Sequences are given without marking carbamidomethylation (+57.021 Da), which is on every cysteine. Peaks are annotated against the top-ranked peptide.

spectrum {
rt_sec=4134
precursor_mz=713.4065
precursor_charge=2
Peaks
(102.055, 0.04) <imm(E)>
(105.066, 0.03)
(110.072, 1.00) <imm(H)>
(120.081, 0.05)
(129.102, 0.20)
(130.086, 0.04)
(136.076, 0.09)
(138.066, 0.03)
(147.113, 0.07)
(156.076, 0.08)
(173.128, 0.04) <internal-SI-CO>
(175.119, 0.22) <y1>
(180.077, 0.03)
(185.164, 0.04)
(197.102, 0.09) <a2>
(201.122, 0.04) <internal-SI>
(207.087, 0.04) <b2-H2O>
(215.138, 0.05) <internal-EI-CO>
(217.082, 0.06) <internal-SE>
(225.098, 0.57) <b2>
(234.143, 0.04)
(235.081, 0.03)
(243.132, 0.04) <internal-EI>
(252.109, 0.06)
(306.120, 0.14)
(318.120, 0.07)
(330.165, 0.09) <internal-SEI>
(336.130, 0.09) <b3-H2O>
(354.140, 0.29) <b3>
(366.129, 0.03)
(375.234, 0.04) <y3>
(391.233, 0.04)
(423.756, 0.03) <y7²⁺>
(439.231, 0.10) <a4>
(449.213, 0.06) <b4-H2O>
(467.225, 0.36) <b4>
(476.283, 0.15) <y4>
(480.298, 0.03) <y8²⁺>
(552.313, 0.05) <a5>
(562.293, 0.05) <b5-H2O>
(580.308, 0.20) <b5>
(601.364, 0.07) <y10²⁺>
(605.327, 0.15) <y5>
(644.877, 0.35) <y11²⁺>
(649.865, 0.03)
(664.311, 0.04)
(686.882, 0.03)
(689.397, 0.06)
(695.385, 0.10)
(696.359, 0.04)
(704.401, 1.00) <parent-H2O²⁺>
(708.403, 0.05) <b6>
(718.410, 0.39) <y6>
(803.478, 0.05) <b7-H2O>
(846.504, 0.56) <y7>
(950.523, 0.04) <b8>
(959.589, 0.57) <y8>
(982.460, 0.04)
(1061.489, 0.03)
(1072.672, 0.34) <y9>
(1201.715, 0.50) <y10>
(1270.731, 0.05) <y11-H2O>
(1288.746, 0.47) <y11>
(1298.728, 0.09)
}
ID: HSEIIKLETSIR (high, 99%)
Monoisotopic mass: 1424.7987 Da
Bond coverage: 10 of 11
From protein: Syntaxin-1A (Stx1a, O35526)
Observed mass: 1424.798 Da

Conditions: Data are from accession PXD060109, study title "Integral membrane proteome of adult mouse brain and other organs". Species: Mus musculus. Experimental condition: genotype: wild type; material: forebrain; extract: integral membrane fraction (carbonate-extracted); time: adult. The protease used was trypsin.